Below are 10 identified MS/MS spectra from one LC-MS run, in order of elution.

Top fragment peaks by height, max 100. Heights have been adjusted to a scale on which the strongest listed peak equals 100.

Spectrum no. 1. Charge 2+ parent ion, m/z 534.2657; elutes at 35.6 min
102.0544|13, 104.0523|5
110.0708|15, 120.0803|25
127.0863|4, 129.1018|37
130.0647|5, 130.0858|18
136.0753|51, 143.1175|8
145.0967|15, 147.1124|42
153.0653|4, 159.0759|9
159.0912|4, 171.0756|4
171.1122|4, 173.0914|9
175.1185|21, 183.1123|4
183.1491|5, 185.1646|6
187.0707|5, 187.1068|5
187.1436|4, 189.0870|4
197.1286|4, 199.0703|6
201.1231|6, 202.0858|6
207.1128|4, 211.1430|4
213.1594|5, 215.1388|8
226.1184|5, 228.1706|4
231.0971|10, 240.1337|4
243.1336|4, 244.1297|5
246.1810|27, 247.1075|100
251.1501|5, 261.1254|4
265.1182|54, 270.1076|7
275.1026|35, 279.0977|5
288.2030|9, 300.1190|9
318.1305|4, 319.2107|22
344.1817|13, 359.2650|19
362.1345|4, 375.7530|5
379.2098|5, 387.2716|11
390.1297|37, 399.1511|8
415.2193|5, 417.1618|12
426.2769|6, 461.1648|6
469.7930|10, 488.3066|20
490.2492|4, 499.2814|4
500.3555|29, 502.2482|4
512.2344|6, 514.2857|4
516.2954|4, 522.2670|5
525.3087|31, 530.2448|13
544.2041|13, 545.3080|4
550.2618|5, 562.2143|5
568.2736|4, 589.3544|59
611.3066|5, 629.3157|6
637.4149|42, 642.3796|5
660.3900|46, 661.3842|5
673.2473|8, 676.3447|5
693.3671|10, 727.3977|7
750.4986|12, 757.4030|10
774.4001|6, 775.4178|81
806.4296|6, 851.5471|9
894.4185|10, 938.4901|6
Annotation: 102.0544 -> a1, 129.1018 -> y1-18, 130.0858 -> y1-17, 136.0753 -> imm(Y), 145.0967 -> internal-AT-28, 147.1124 -> y1, 159.0759 -> internal-DA-28, 173.0914 -> internal-AT, 185.1646 -> internal-LV-28, 187.0707 -> internal-DA, 213.1594 -> internal-LV, 215.1388 -> internal-EL-28, 228.1706 -> y2-18, 231.0971 -> internal-TE, 243.1336 -> internal-EL, 246.1810 -> y2, 265.1182 -> a2, 275.1026 -> b2-18, 279.0977 -> internal-YD, 344.1817 -> internal-TEL, 359.2650 -> y3, 379.2098 -> y7-18(2+), 390.1297 -> b3-18, 415.2193 -> internal-ATEL, 417.1618 -> internal-DATE, 461.1648 -> b4-18, 488.3066 -> y4, 562.2143 -> b5-18, 589.3544 -> y5, 642.3796 -> y6-18, 660.3900 -> y6, 757.4030 -> y7-18, 775.4178 -> y7
Putative peptide: EYDATELVK
Chance of being right: 0.99
Formula: C47H74N10O18
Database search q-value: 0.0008

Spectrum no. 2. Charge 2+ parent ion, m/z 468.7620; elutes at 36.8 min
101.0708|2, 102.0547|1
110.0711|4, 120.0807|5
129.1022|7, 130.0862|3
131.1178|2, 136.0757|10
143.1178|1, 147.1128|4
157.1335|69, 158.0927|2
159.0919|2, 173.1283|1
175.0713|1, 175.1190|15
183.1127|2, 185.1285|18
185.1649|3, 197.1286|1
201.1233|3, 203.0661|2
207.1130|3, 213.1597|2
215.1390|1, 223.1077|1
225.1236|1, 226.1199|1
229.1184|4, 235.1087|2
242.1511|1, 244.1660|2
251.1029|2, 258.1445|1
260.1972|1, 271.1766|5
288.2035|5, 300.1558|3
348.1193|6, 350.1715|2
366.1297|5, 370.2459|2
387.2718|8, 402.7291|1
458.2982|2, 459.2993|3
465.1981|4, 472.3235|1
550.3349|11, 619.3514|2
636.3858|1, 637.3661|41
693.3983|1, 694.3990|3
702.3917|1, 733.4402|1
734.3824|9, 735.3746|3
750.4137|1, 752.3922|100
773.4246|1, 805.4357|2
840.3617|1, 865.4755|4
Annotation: 136.0757 -> imm(Y), 157.1335 -> a2, 158.0927 -> y1-17, 175.0713 -> internal-DS-28, 175.1190 -> y1, 185.1285 -> b2, 185.1649 -> internal-VI-28, 201.1233 -> internal-LD-28, 203.0661 -> internal-DS, 213.1597 -> internal-VI, 223.1077 -> internal-SY-28, 229.1184 -> internal-LD, 251.1029 -> internal-SY, 271.1766 -> y2-17, 288.2035 -> y2, 300.1558 -> b3, 348.1193 -> internal-DSY-18, 350.1715 -> internal-SYV, 366.1297 -> internal-DSY, 370.2459 -> y3-17, 387.2718 -> y3, 465.1981 -> internal-DSYV, 550.3349 -> y4, 619.3514 -> y5-18, 637.3661 -> y5, 734.3824 -> y6-18, 735.3746 -> y6-17, 752.3922 -> y6, 865.4755 -> y7
Putative peptide: ALDSYVIR
Chance of being right: 0.99
Formula: C42H69N11O13
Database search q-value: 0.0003

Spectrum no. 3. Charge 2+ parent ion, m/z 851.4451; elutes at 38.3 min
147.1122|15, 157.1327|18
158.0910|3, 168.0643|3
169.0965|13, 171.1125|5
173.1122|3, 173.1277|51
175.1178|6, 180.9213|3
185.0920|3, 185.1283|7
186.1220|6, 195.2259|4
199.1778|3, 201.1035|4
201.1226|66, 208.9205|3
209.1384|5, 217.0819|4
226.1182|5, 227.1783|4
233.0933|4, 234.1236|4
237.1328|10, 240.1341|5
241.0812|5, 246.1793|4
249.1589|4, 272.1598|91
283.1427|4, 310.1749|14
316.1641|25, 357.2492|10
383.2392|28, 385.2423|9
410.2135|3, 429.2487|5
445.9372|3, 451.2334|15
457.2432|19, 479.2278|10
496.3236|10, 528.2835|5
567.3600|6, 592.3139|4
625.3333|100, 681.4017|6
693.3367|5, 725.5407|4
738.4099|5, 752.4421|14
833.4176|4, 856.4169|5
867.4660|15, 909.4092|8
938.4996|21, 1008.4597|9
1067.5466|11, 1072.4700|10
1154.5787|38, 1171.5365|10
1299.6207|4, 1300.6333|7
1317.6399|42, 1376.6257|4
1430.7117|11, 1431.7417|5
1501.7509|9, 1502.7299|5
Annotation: 147.1122 -> y1, 157.1327 -> internal-AI-28, 171.1125 -> internal-VA, 173.1277 -> a2, 185.1283 -> internal-AI, 201.1226 -> b2, 209.1384 -> internal-HV-28, 217.0819 -> internal-SE, 237.1328 -> internal-HV, 246.1793 -> y2, 272.1598 -> b3, 357.2492 -> a4, 383.2392 -> y3, 385.2423 -> b4, 496.3236 -> y4, 567.3600 -> y5, 681.4017 -> y6, 752.4421 -> y7, 867.4660 -> y8, 938.4996 -> y9, 1067.5466 -> y10, 1154.5787 -> y11, 1299.6207 -> y12-18, 1317.6399 -> y12, 1430.7117 -> y13, 1501.7509 -> y14
Putative peptide: TVAIYSEADANALHVK
Chance of being right: 0.99
Formula: C75H120N20O25
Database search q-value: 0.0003

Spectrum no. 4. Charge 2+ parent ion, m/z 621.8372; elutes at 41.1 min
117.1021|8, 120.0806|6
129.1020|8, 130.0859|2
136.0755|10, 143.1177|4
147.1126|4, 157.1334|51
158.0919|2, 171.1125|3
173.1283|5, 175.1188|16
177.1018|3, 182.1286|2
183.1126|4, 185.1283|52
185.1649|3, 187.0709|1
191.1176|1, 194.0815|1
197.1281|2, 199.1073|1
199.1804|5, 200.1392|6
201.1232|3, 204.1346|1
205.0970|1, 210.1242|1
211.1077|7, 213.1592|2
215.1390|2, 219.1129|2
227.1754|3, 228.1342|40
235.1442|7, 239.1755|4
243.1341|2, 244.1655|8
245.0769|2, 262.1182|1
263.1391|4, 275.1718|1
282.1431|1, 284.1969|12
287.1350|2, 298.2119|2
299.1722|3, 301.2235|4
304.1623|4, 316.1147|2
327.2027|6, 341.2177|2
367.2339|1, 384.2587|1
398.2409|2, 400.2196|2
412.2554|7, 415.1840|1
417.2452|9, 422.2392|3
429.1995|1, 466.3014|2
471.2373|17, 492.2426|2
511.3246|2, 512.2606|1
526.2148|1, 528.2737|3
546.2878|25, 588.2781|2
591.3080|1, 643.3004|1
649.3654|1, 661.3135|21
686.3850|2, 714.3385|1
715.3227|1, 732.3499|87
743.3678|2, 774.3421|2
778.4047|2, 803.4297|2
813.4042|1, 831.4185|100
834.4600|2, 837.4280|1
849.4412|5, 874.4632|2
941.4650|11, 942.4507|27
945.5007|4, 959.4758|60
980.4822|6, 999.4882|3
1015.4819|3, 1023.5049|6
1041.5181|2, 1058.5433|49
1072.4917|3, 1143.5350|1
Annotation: 143.1177 -> internal-VA-28, 157.1334 -> a2, 158.0919 -> y1-17, 171.1125 -> internal-VA, 175.1188 -> y1, 185.1283 -> b2, 185.1649 -> internal-IV-28, 187.0709 -> internal-AD, 200.1392 -> internal-VQ-28, 213.1592 -> internal-IV, 215.1390 -> internal-EL-28, 228.1342 -> internal-VQ, 243.1341 -> internal-EL, 245.0769 -> internal-DE, 284.1969 -> b3, 287.1350 -> y2-17, 299.1722 -> internal-QVA, 304.1623 -> y2, 316.1147 -> internal-ADE, 327.2027 -> internal-VQV, 341.2177 -> internal-IVQ, 384.2587 -> a4, 398.2409 -> internal-VQVA, 400.2196 -> y3-17, 412.2554 -> b4, 415.1840 -> internal-VADE, 417.2452 -> y3, 429.1995 -> internal-ADEL, 471.2373 -> y8-18(2+), 511.3246 -> b5, 528.2737 -> y4-18, 546.2878 -> y4, 643.3004 -> y5-18, 661.3135 -> y5, 714.3385 -> y6-18, 715.3227 -> y6-17, 732.3499 -> y6, 813.4042 -> y7-18, 831.4185 -> y7, 941.4650 -> y8-18, 942.4507 -> y8-17, 959.4758 -> y8, 1041.5181 -> y9-17, 1058.5433 -> y9
Putative peptide: AIVQVADELER
Chance of being right: 0.99
Formula: C53H91N15O19
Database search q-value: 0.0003

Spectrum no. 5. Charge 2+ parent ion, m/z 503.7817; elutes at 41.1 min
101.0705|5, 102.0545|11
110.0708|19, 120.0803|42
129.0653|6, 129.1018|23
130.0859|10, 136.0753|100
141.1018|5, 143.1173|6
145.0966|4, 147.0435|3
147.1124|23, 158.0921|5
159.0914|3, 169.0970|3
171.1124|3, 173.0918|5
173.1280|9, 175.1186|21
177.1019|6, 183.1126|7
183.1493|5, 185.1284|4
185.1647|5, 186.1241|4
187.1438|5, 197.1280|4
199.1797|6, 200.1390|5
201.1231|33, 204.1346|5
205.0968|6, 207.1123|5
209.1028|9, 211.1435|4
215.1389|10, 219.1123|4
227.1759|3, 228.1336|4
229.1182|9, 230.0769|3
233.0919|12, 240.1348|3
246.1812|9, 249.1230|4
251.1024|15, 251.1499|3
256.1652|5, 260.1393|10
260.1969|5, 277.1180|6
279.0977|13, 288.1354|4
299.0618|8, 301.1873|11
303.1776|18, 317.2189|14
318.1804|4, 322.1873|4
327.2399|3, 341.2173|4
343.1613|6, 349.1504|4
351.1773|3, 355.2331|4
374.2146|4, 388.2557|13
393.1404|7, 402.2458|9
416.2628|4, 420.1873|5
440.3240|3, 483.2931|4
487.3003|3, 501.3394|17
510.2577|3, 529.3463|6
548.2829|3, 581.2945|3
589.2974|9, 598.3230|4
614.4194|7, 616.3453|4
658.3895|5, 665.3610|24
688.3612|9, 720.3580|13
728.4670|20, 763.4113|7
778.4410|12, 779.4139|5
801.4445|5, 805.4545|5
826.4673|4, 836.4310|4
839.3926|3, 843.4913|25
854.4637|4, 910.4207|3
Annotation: 129.1018 -> y1-18, 130.0859 -> y1-17, 136.0753 -> imm(Y), 147.1124 -> y1, 246.1812 -> y2, 251.1024 -> a2, 256.1652 -> internal-LAA, 279.0977 -> b2, 317.2189 -> y3, 341.2173 -> internal-NLL, 343.1613 -> internal-DNL, 355.2331 -> internal-LAAV, 388.2557 -> y4, 393.1404 -> b3, 501.3394 -> y5, 614.4194 -> y6, 728.4670 -> y7, 826.4673 -> y8-17, 843.4913 -> y8
Putative peptide: YDNLLAAVK
Chance of being right: 0.99
Formula: C46H75N11O14
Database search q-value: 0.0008

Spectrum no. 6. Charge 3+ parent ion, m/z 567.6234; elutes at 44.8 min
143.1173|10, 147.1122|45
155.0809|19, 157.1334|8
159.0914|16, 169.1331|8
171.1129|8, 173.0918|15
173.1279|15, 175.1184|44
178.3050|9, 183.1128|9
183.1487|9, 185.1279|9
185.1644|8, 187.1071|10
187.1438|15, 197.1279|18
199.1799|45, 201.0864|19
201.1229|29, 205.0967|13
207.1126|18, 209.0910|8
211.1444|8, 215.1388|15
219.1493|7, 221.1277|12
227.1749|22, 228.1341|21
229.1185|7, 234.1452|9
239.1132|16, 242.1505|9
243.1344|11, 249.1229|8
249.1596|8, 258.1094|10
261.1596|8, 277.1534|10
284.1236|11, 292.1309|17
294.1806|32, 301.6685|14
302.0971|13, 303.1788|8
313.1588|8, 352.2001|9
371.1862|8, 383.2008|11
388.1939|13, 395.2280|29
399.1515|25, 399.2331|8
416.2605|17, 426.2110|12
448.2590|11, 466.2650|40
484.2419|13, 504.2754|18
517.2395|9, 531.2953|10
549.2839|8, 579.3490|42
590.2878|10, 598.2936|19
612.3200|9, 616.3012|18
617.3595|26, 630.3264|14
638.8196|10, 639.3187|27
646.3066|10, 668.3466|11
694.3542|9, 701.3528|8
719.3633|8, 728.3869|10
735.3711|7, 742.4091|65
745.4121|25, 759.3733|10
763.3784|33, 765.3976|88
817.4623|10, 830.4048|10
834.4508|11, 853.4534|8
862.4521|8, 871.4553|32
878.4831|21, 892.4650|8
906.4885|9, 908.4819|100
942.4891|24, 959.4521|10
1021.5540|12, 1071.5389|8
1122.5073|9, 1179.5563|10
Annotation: 147.1122 -> y1, 277.1534 -> y2-17, 294.1806 -> y2, 371.1862 -> b6-18(2+), 395.2280 -> y3, 448.2590 -> y4-18, 466.2650 -> y4, 517.2395 -> b4, 579.3490 -> y5, 612.3200 -> b5-18, 630.3264 -> b5, 742.4091 -> y6, 759.3733 -> b6, 830.4048 -> b7, 853.4534 -> y7-18, 871.4553 -> y7, 942.4891 -> y8, 959.4521 -> b8, 1071.5389 -> y9, 1122.5073 -> b9
Putative peptide: MKQELEAEYLATFK
Chance of being right: 0.99
Formula: C77H121N17O24S
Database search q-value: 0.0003

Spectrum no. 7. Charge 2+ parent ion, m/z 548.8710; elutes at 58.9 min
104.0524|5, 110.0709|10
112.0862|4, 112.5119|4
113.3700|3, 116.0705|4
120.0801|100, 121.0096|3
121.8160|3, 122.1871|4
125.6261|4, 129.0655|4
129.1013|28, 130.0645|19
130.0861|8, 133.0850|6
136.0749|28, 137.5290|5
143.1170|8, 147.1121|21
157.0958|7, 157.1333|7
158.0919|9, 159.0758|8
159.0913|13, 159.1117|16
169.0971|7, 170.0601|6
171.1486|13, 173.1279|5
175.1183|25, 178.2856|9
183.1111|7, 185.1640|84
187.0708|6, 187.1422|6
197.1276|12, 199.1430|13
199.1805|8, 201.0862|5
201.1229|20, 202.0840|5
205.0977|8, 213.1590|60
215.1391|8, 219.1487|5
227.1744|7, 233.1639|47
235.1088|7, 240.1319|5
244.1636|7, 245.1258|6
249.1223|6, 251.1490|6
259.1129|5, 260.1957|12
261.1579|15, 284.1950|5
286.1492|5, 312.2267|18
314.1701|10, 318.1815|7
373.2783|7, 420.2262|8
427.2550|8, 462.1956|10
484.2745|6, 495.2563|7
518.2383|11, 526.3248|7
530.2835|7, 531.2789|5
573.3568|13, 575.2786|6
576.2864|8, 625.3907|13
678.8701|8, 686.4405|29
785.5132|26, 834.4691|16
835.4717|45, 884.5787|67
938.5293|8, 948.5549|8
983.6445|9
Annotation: 129.1013 -> y1-18, 130.0861 -> y1-17, 147.1121 -> y1, 185.1640 -> a2, 213.1590 -> b2, 260.1957 -> y2, 284.1950 -> internal-VLA, 312.2267 -> b3, 314.1701 -> internal-LAE, 373.2783 -> y3, 427.2550 -> internal-LAEL, 573.3568 -> y5, 686.4405 -> y6, 785.5132 -> y7, 884.5787 -> y8, 983.6445 -> y9
Putative peptide: IVVVLAELIK
Chance of being right: 0.99
Formula: C53H97N11O13
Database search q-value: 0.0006

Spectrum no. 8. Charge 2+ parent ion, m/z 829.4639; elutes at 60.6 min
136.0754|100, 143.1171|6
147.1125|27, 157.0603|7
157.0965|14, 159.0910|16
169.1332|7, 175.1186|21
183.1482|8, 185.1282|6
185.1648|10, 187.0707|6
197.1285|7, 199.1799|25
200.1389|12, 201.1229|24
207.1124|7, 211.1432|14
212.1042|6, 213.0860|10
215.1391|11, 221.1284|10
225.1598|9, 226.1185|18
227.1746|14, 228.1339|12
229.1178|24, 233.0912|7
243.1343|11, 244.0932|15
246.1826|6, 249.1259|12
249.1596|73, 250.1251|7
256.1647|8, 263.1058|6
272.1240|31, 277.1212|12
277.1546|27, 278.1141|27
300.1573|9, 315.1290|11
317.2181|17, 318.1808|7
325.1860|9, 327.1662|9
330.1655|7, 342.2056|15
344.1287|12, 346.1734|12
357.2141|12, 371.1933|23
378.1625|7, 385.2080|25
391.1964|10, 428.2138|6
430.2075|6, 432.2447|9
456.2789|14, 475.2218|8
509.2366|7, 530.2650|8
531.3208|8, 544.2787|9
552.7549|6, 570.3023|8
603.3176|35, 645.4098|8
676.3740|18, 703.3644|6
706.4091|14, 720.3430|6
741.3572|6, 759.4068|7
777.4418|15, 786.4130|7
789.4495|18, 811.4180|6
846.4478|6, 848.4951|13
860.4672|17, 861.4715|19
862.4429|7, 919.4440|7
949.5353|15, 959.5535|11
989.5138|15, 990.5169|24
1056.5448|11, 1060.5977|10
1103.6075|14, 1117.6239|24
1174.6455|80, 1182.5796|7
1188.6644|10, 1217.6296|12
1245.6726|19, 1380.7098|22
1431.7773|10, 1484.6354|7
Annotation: 147.1125 -> y1, 199.1799 -> a2, 227.1746 -> b2, 246.1826 -> y2, 342.2056 -> b3, 676.3740 -> y6, 789.4495 -> y7, 959.5535 -> y9, 1060.5977 -> y10, 1117.6239 -> y11, 1188.6644 -> y12, 1245.6726 -> y13, 1431.7773 -> y15
Putative peptide: ILDAGAGTGIIGEMLVK
Chance of being right: 0.90
Formula: C73H128N18O23S
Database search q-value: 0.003

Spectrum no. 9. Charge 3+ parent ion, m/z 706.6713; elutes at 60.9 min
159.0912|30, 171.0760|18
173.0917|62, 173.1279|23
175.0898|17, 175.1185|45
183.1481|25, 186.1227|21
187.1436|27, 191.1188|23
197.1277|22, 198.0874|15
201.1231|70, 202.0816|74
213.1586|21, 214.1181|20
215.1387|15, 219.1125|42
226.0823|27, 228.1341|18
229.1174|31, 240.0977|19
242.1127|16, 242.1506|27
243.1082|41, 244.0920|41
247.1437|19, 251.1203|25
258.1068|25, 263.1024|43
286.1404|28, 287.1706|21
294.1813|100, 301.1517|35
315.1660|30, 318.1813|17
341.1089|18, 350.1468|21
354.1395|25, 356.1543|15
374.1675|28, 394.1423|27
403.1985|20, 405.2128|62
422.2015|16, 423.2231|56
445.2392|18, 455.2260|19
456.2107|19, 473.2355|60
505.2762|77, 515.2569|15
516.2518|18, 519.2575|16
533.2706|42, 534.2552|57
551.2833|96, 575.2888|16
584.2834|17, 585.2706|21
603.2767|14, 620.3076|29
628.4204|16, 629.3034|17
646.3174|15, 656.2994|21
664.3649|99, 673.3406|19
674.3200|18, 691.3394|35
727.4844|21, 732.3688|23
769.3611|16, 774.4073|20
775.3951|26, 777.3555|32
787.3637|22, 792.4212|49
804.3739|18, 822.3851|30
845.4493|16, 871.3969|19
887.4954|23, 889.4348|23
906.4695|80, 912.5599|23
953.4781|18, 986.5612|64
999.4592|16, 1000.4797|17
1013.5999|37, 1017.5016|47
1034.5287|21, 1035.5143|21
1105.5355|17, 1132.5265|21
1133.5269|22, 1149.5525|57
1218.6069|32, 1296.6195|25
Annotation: 173.0917 -> b2, 186.1227 -> internal-NV-28, 191.1188 -> internal-FA-28, 202.0816 -> internal-SN, 214.1181 -> internal-NV, 219.1125 -> internal-FA, 240.0977 -> internal-QE-18, 242.1127 -> b3-18, 242.1506 -> internal-QI, 243.1082 -> internal-QN, 244.0920 -> internal-DQ, 247.1437 -> internal-VF, 258.1068 -> internal-QE, 263.1024 -> internal-FD, 294.1813 -> y2, 301.1517 -> internal-SNV, 318.1813 -> internal-VFA, 356.1543 -> b4-18, 374.1675 -> b4, 394.1423 -> internal-MFD, 405.2128 -> y3-18, 423.2231 -> y3, 445.2392 -> a5, 455.2260 -> b5-18, 456.2107 -> b5-17, 473.2355 -> b5, 533.2706 -> y4-18, 534.2552 -> y4-17, 551.2833 -> y4, 603.2767 -> b6-17, 620.3076 -> b6, 664.3649 -> y5, 674.3200 -> b7-17, 691.3394 -> b7, 774.4073 -> y6-18, 775.3951 -> y6-17, 792.4212 -> y6, 804.3739 -> b8-18, 822.3851 -> b8, 889.4348 -> y7-17, 906.4695 -> y7, 1017.5016 -> y8-17, 1034.5287 -> y8, 1132.5265 -> y9-17, 1133.5269 -> y9-17 iso1, 1149.5525 -> y9, 1296.6195 -> y10
Putative peptide: ATSNVFAMFDQNQIQEFK
Chance of being right: 0.99
Formula: C94H140N24O30S
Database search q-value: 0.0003

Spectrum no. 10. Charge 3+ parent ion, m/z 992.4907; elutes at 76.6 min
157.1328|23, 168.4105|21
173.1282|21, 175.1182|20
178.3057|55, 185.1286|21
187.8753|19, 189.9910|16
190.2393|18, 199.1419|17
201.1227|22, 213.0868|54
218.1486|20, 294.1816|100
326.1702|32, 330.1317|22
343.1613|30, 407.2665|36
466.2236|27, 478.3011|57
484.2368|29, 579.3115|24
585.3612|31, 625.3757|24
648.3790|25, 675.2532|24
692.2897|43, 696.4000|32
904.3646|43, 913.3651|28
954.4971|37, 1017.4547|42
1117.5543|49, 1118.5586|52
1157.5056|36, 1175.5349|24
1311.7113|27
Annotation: 157.1328 -> internal-IA-28, 185.1286 -> internal-IA, 201.1227 -> a2, 213.0868 -> internal-PD, 294.1816 -> y2, 326.1702 -> internal-PDI, 330.1317 -> internal-EEA, 343.1613 -> b3, 407.2665 -> y3, 478.3011 -> y4, 625.3757 -> y5, 675.2532 -> b6-17, 692.2897 -> b6, 696.4000 -> y6, 904.3646 -> b8, 954.4971 -> y8, 1017.4547 -> b9, 1117.5543 -> y9, 1118.5586 -> y9 iso1, 1157.5056 -> b11-18, 1175.5349 -> b11
Putative peptide: LDNYDAPDIASIAIGSELYEEAFAIFK
Chance of being right: 0.90
Formula: C137H203N29O45
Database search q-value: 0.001

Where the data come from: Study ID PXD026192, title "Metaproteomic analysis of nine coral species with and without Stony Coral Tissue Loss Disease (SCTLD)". Metaproteomic survey of the coral holobiont in nine reef-building coral species sampled as apparently healthy colonies or colonies with Stony Coral Tissue Loss Disease (SCTLD), to find molecular traits of disease progression shared across species. The runs here cover six species. Proteolytic enzyme: trypsin. Which instrument? Orbitrap Fusion Lumos.